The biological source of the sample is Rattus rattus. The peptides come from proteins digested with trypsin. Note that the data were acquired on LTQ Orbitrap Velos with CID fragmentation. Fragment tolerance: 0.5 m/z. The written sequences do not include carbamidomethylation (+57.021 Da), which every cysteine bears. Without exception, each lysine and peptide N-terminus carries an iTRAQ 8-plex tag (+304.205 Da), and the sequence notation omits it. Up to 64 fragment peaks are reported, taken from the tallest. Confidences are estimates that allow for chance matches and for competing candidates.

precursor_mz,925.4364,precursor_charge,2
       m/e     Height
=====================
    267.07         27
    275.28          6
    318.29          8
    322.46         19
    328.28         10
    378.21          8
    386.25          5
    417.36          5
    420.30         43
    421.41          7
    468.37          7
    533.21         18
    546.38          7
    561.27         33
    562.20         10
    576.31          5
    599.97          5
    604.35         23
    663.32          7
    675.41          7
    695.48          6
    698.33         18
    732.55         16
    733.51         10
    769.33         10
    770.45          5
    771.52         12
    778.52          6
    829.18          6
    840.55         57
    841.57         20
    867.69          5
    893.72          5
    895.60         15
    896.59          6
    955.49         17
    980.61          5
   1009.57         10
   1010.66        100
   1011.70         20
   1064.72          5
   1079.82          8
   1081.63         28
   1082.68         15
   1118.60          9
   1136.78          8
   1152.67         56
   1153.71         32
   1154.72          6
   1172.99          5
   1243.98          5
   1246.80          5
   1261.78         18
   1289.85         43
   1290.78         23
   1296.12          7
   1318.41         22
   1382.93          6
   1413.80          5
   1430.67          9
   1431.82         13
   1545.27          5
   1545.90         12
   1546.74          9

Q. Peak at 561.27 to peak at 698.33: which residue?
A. They sit 137.06 apart, and that matches histidine (H) (residue mass 137.06).

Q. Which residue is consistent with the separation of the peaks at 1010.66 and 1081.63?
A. A gap of 70.97 fits alanine (A), residue mass 71.04.

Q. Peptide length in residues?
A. A total of 13 residues.

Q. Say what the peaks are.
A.
561.27,y_4
698.33,y_5
769.33,y_6
840.55,y_7
955.49,y_8
1118.60,y_9
1430.67,y_12
420.30,b_1
604.35,b_3
732.55,b_4
895.60,b_5
1010.66,b_6
1081.63,b_7
1152.67,b_8
1289.85,b_9
778.52,b_11²⁺
1413.80,y_12-NH3
1064.72,b_7-NH3
576.31,a_3
867.69,a_5
1261.78,a_9
421.41,b_1 isotope
562.20,y_4 isotope
733.51,b_4 isotope
770.45,y_6 isotope
841.57,y_7 isotope
896.59,b_5 isotope
1011.70,b_6 isotope
1082.68,b_7 isotope
1153.71,b_8 isotope
1290.78,b_9 isotope

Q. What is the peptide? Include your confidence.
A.
#1 DLAQYDAAHHEEF [secure, 99%]